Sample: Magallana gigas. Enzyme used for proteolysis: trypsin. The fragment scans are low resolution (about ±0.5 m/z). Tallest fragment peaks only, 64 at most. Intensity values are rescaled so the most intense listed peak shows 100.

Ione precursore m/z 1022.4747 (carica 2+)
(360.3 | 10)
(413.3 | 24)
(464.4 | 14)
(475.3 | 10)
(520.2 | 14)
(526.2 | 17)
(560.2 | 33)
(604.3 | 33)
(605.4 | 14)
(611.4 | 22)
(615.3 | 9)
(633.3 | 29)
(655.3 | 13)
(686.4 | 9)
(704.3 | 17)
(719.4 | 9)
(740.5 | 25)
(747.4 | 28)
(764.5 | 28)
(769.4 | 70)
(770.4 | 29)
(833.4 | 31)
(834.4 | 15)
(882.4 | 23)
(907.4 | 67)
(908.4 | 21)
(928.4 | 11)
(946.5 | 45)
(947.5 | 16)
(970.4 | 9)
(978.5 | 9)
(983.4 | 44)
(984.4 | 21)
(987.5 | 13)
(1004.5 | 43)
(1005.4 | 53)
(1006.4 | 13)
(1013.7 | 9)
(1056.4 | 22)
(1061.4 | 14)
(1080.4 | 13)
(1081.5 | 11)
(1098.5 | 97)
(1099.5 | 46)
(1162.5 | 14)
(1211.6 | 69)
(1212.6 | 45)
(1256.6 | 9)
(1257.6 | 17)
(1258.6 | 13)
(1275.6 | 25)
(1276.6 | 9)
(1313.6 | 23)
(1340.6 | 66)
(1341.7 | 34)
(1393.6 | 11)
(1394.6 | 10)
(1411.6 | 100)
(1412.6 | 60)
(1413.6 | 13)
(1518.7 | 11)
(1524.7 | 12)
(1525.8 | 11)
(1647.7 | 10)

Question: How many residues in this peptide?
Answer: Its length is 18 residues.

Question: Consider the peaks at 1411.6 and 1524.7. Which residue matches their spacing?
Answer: A difference of 113.1 is observed; it matches leucine or isoleucine (L/I), residue mass 113.1.

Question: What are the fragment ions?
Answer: y4 = 526.2, y5 +E = 655.3, y6 +N = 769.4, y7 +L = 882.4, y8 +T = 983.4, y9 +D = 1098.5, y10 +L = 1211.6, y11 +E = 1340.6, y12 +A = 1411.6, y13 +I = 1524.7, b5 = 520.2, b6 +I = 633.3, b7 +A = 704.3, b8 +E = 833.4, b9 +L = 946.5, b10 +D = 1061.4, b11 +T = 1162.5, b12 +L = 1275.6, b14 +NE = 1518.7, b15 +E = 1647.7, y9-H2O = 1080.4, b6-H2O = 615.3, b7-H2O = 686.4, b9-H2O = 928.4, b12-H2O = 1257.6, p-H2O^2+ = 1013.7, y6 M+1 = 770.4, b8 M+1 = 834.4, b9 M+1 = 947.5, y8 M+1 = 984.4, y9 M+1 = 1099.5, y10 M+1 = 1212.6, b12-H2O M+1 = 1258.6, b12 M+1 = 1276.6, y11 M+1 = 1341.7, y12 M+1 = 1412.6, y13 M+1 = 1525.8

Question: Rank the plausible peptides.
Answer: AFDDAIAELDTLNEESYK [99%]

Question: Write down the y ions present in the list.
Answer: y4, y5, y6, y7, y8, y9, y10, y11, y12 and y13.

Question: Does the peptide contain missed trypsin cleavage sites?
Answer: No missed cleavages.

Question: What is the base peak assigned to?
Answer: That peak, m/z 1411.6, is y12: the last 12 residues (AELDTLNEESYK), charge 1+.

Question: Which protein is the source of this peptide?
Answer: 14-3-3 protein zeta (CGI_10014966, K1P9N7), residues 254 to 271; it is shared, with other genes numbering 1.